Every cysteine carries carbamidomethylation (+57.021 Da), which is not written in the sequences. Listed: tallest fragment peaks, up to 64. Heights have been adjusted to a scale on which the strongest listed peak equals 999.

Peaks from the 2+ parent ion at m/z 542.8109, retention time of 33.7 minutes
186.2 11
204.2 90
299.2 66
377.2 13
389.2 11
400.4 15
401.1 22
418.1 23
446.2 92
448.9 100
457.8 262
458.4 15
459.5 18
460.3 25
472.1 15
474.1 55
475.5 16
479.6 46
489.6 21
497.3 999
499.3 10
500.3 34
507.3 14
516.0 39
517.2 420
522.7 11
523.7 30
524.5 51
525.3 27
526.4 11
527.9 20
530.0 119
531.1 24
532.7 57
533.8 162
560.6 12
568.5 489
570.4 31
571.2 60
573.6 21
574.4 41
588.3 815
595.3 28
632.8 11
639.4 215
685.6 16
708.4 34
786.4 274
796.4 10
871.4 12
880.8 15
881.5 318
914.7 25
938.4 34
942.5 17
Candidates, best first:
1. GIQFAAPPVGK	99%
PTMs: none
Elemental formula: C51H81N13O13
Precursor mass error: -0.4 ppm
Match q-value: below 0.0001
Protein match: Carboxylic ester hydrolase (BN1708_010255, A0A0G4KPQ8)
Protein positions: 51-61
Order not fixed by the main ion series: G1-I2, P7-V9
Interpreted peaks:
* 204.2 = y2+
* 497.3 = y5+
* 568.5 = y6+
* 639.4 = y7+
* 786.4 = y8+
* 457.8 = y9++
* 299.2 = b3+
* 446.2 = b4+
* 517.2 = b5+
* 588.3 = b6+
* 881.5 = b9+
* 938.4 = b10+
* 500.3 = b5-NH3+
* 570.4 = b6-H2O+
* 571.2 = b6-NH3+
* 533.8 = precursor-H2O++

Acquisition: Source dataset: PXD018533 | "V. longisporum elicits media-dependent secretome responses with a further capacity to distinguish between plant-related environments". This sample is of Verticillium longisporum origin. The study compares the secreted proteins (exoproteome) of the vascular plant pathogen Verticillium longisporum grown in different media, including non-plant media, pectin-rich simulated xylem medium and xylem sap extracted from Brassica napus. Pre-grown mycelium was shifted into each medium for four days, and supernatant proteins were analysed by gel-based label-free LC-MS/MS. The protease here was trypsin. Acquired on LTQ Orbitrap Velos with CID. Low-resolution MS/MS; allow 0.5 m/z on fragment masses.